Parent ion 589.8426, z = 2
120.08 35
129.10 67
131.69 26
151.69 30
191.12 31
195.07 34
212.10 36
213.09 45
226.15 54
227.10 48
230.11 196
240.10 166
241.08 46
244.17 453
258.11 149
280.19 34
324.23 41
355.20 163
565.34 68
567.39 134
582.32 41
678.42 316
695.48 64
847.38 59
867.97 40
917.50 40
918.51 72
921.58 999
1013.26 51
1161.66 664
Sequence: QEPEKPILPK, 90%
Chemical formula: C54H91N13O16; Precursor error: -0.0 ppm; Explained intensity: 71%; Bonds covered: 4 of 9; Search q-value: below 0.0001; Neutral mass: 1177.671 Da
Interpreted peaks: y8 at 921.58 | y2 at 244.17 | int PEKPIL at 678.42 | a2 at 230.11 | b2-H2O at 240.10 | int PEK at 355.20 | b2 at 258.11 | y5 at 567.39 | int PEKPI at 565.34 | y1-H2O at 129.10 | y6 at 695.48 | y2-H2O at 226.15 | int EP at 227.10 | b2-NH3 at 241.08 | int PIL at 324.23

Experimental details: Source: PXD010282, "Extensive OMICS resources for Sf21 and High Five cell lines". Species listed for the study: Spodoptera frugiperda and Trichoplusia ni. The sample: strain: High Five; material: cells; extract: tryptic peptides, high pH reversed-phase prefractionated; method: MaxQuant Andromeda peak list, HCD FTMS. Peptides were produced with trypsin as the protease. Processing: isotope clusters collapsed and converted to charge 1; other peaks left as measured.